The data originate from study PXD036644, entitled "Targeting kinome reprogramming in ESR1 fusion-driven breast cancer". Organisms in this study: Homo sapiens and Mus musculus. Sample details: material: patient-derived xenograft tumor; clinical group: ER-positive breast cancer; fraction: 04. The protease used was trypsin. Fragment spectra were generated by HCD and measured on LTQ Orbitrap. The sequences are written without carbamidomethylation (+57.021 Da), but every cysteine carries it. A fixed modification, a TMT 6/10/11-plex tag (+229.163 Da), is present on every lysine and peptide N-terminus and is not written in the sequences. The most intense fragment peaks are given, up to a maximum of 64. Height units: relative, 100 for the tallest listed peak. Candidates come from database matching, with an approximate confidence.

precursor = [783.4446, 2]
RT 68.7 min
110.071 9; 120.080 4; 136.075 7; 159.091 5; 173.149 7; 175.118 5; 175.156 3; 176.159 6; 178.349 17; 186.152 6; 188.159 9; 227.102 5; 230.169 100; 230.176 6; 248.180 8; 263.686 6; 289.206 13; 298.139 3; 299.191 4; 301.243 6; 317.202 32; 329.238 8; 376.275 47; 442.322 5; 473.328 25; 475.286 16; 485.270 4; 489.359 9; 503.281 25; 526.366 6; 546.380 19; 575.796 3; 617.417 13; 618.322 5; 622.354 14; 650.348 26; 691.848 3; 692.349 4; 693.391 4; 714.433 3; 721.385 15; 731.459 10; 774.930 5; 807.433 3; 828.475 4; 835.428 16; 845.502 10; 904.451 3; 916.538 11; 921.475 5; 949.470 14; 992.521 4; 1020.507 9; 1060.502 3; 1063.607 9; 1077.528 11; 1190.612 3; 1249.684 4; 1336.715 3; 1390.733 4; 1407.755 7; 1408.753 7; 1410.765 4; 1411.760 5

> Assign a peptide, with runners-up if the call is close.
SWFANNAGLK
Estimated probability: 99%

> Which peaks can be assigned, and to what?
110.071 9 unassigned; 120.080 4 immonium F; 136.075 7 unassigned; 159.091 5 immonium W; 173.149 7 unassigned; 175.118 5 unassigned; 175.156 3 unassigned; 176.159 6 unassigned; 178.349 17 unassigned; 186.152 6 unassigned; 188.159 9 unassigned; 227.102 5 unassigned; 230.169 100 tag ion; 230.176 6 unassigned; 248.180 8 unassigned; 263.686 6 unassigned; 289.206 13 a1; 298.139 3 unassigned; 299.191 4 unassigned; 301.243 6 unassigned; 317.202 32 b1; 329.238 8 unassigned; 376.275 47 y1; 442.322 5 unassigned; 473.328 25 unassigned; 475.286 16 a2; 485.270 4 b2-H2O; 489.359 9 y2; 503.281 25 b2; 526.366 6 unassigned; 546.380 19 y3; 575.796 3 unassigned; 617.417 13 y4; 618.322 5 unassigned; 622.354 14 a3; 650.348 26 b3; 691.848 3 unassigned; 692.349 4 unassigned; 693.391 4 a4; 714.433 3 y5-NH3; 721.385 15 b4; 731.459 10 y5; 774.930 5 p-NH3^2; 807.433 3 a5; 828.475 4 y6-NH3; 835.428 16 b5; 845.502 10 y6; 904.451 3 unassigned; 916.538 11 y7; 921.475 5 a6; 949.470 14 b6; 992.521 4 unassigned; 1020.507 9 b7; 1060.502 3 b8-NH3; 1063.607 9 y8; 1077.528 11 b8; 1190.612 3 b9; 1249.684 4 y9; 1336.715 3 unassigned; 1390.733 4 unassigned; 1407.755 7 unassigned; 1408.753 7 unassigned; 1410.765 4 unassigned; 1411.760 5 unassigned

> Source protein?
BCAS3 microtubule associated cell migration factor (BCAS3, Q9H6U6, Homo sapiens), residues 590 to 599; number of other genes with the same peptide: 1.